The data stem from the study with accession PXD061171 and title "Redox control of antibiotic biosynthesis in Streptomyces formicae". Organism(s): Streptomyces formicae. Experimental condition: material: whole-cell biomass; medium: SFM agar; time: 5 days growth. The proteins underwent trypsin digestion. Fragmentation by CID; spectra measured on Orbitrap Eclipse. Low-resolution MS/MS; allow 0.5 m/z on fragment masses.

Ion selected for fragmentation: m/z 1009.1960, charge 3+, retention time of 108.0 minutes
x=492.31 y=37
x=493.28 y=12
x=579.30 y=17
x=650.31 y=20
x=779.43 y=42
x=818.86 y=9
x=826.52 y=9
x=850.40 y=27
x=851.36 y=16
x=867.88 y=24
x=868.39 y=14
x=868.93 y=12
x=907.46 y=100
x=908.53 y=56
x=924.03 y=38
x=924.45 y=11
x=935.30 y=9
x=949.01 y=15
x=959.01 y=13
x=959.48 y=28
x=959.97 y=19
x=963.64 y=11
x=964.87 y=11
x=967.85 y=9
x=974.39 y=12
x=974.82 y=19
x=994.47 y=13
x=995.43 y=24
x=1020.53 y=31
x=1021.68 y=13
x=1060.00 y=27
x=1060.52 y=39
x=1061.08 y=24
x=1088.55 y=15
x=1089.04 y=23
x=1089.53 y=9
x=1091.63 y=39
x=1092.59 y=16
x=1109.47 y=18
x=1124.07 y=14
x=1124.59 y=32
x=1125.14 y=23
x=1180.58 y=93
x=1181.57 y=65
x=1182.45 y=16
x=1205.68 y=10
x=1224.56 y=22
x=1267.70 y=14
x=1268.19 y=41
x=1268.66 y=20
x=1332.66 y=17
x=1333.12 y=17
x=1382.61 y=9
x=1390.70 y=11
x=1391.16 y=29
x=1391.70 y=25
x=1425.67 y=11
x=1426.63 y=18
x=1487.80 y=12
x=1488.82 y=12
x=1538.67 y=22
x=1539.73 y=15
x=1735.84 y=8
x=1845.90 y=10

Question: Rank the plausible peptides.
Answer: [+304.2071]-STPM[+15.9949]GSLDAPFNPVSLAIGAEASFVAR, 0.99

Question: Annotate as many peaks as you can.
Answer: 492.31 -> y4; 579.30 -> y5; 650.31 -> y6; 779.43 -> y7; 818.86 -> b13 2+; 850.40 -> y8; 851.36 -> y8 iso1; 867.88 -> b14 2+; 907.46 -> y9; 908.53 -> y9 iso1; 959.01 -> y19 2+ or b16-H2O 2+; 967.85 -> b16 2+; 994.47 -> b7 or b17-H2O 2+; 1020.53 -> y10; 1021.68 -> y10 iso1; 1060.52 -> b18 2+; 1089.04 -> b19 2+; 1091.63 -> y11; 1092.59 -> y11 iso1; 1109.47 -> b8; 1124.07 -> b20 2+; 1180.58 -> b9; 1181.57 -> b9 iso1; 1390.70 -> y14 or b25 2+; 1487.80 -> y15; 1488.82 -> y15 iso1; 1538.67 -> b12; 1539.73 -> b12 iso1; 1845.90 -> y18